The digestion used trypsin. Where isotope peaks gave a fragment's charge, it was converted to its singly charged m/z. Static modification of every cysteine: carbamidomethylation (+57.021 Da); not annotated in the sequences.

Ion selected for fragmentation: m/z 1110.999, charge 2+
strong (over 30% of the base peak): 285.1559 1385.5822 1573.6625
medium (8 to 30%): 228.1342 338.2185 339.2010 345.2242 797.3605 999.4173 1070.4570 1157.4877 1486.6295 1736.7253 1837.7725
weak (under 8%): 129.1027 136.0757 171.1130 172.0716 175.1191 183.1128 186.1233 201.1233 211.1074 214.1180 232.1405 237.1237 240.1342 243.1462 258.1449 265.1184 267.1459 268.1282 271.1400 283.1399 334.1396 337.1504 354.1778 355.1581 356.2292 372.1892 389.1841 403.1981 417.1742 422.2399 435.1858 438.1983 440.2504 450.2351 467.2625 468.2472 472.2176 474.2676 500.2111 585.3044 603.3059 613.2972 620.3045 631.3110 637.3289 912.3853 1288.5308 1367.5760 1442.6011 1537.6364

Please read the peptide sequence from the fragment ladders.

With m/z 1110.999 and charge 2+, the precursor has a neutral mass of 2219.983 Da.

y series, read from the C-terminus, starting from water plus a proton (19.018):
y1 175.1191: +156.1013 = R
y2 232.1405: +57.0214 = G
y3 345.2242: +113.0837 = L/I
y4 474.2676: +129.0434 = E
y5 637.3289: +163.0613 = Y
y6 797.3605: +160.0316 = C(+57.02)
y7 912.3853: +115.0248 = D
y8 999.4173: +87.0320 = S
y9 1070.4570: +71.0397 = A
y10 1157.4877: +87.0307 = S
y11 1288.5308: +131.0431 = M
y12 1385.5822: +97.0514 = P
y13 1486.6295: +101.0473 = T
y14 1573.6625: +87.0330 = S
y15 1736.7253: +163.0628 = Y
y16 1837.7725: +101.0472 = T
Going from the last y ion to the whole peptide (MH+): 383.22 = a stretch that the mass alone does not identify

b fragments, read from the N-terminus, starting with one proton (1.007):
b2 228.1342: +227.1269 = maybe A + R, or L/I + N, or Q + V; order not shown
b3 285.1559: +57.0217 = G

Given the precursor mass, the b ion at 285.1559 and the y ion at 1837.7725 break bonds that are 99.07 apart: V

The steps fix [gap 227.1269]GVTYSTPMSASDCYELGR, where a mass stands for residues that they leave open. Mass does not tell L from I, so L stands for either.

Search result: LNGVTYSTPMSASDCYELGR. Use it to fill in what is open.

The gap of 227.1269 is LN, calculated 227.127.
Calculated mass 2219.983 Da; observed 2219.983 Da.

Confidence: firm, 99%
Fragment annotation:
1385.58 → y12
285.16 → b3
1573.66 → y14
797.36 → y6
1486.63 → y13
1837.77 → y16
1736.73 → y15
1157.49 → y10
228.13 → b2
999.42 → y8
345.22 → y3
1070.46 → y9
271.14 → NGV internal
232.14 → y2
175.12 → y1
237.12 → TY-CO internal
258.14 → GVT internal
265.12 → TY internal
136.08 → imm Y
172.07 → NG internal
240.13 → GVT-H2O internal
1288.53 → y11
637.33 → y5
912.39 → y7
1367.58 → y12-H2O
372.19 → NGVT internal
267.15 → b3-H2O
474.27 → y4
268.13 → b3-NH3
620.30 → y5-NH3
183.11 → VT-H2O internal
171.11 → LG internal
201.12 → VT internal
468.25 → b5-NH3
467.26 → b5-H2O
211.11 → b2-NH3
631.31 → b6-NH3